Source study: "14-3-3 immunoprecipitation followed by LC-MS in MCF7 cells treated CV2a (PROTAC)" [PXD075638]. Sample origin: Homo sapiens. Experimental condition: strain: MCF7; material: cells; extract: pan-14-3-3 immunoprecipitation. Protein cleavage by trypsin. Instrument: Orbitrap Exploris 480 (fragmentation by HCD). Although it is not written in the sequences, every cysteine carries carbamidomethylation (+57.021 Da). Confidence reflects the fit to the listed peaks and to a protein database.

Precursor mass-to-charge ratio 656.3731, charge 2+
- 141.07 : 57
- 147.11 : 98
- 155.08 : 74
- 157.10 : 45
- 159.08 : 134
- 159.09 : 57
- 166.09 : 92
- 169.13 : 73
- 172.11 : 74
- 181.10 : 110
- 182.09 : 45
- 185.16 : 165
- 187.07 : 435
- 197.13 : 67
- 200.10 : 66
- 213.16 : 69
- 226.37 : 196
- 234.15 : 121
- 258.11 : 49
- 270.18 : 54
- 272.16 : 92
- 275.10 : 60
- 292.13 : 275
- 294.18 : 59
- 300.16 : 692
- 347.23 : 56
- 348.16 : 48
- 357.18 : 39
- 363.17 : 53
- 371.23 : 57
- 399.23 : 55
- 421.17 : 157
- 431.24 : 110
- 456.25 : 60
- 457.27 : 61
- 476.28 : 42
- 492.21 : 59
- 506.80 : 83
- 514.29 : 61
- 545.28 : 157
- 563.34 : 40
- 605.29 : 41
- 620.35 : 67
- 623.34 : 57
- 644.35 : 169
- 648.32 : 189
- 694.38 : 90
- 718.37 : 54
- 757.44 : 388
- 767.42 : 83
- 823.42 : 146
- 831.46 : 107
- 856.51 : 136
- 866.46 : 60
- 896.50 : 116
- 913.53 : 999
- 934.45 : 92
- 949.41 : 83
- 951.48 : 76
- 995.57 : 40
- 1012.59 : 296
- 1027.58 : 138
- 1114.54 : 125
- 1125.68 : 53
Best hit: GELVGVLVNHFK 99%
Mods: none
Monoisotopic mass: 1310.7347 Da
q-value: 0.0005
Species: Homo sapiens
Neutral mass: 1310.732 Da
Cleavage: one end was not made by the enzyme
Interpreted peaks:
* 147.11 = y1
* 157.10 = internal VG
* 159.08 = a2
* 185.16 = internal LV-CO
* 187.07 = b2
* 213.16 = internal LV
* 270.18 = internal LVG
* 272.16 = a3
* 294.18 = y2
* 300.16 = b3
* 371.23 = a4
* 399.23 = b4
* 431.24 = y3
* 456.25 = b5
* 457.27 = y8++
* 506.80 = y9++
* 545.28 = y4
* 563.34 = y10++
* 644.35 = y5
* 757.44 = y6
* 856.51 = y7
* 896.50 = y8-NH3
* 913.53 = y8
* 995.57 = y9-NH3
* 1012.59 = y9
* 1125.68 = y10